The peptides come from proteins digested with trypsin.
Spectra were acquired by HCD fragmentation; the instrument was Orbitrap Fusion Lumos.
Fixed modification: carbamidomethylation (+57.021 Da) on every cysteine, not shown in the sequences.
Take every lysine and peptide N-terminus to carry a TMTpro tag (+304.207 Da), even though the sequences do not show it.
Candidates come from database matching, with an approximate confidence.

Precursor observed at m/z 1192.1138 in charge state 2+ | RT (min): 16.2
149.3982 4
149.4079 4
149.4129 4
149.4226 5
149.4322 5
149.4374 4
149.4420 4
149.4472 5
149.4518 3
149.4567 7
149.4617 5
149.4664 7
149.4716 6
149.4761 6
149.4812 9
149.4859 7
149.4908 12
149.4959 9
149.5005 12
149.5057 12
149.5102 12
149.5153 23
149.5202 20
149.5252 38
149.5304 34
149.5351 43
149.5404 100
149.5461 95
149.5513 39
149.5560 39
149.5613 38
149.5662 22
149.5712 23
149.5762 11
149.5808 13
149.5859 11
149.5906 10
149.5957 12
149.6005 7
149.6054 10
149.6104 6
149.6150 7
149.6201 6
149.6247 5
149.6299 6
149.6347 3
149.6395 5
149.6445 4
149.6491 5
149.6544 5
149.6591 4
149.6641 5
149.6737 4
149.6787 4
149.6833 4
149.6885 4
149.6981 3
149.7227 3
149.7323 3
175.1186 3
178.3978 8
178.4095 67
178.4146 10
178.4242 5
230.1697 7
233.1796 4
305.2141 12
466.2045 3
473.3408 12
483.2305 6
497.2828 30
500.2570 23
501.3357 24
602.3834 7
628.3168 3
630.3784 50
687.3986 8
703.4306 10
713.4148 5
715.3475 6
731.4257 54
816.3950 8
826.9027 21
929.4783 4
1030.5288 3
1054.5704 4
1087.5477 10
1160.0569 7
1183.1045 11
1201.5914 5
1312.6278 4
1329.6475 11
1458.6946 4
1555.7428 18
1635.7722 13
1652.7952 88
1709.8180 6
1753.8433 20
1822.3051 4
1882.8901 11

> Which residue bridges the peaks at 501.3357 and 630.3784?
Between the peaks lies a gap of 129.0427, matching glutamate (E), for which the residue mass is 129.0426.

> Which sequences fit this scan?
1) PVETPPEQNGTLTSQPNNR (99%)

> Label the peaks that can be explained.
1652.7952 y15
731.4257 b4
630.3784 b3
501.3357 b2
500.2570 y4
826.9027 y15++
1753.8433 y16
1555.7428 y14
1635.7722 y15-NH3
473.3408 a2
305.2141 whole tag
1329.6475 y12
1882.8901 y17
1183.1045 p-H2O++
703.4306 a4
1087.5477 y10
816.3950 y7
602.3834 a3
483.2305 y4-NH3
715.3475 y6
713.4148 b4-H2O
1201.5914 y11
929.4783 y8
1054.5704 b7
1458.6946 y13
1312.6278 y12-NH3
175.1186 y1
628.3168 y5
1030.5288 y9

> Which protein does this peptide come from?
Synaptosomal-associated protein 29 (SNAP29, O95721), residues 127 to 145.

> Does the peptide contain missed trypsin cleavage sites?
There are none.

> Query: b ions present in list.
b2, b3, b4 and b7.

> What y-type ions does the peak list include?
y1, y4, y5, y6, y7, y8, y9, y10, y11, y12, y13, y14, y15, y16 and y17.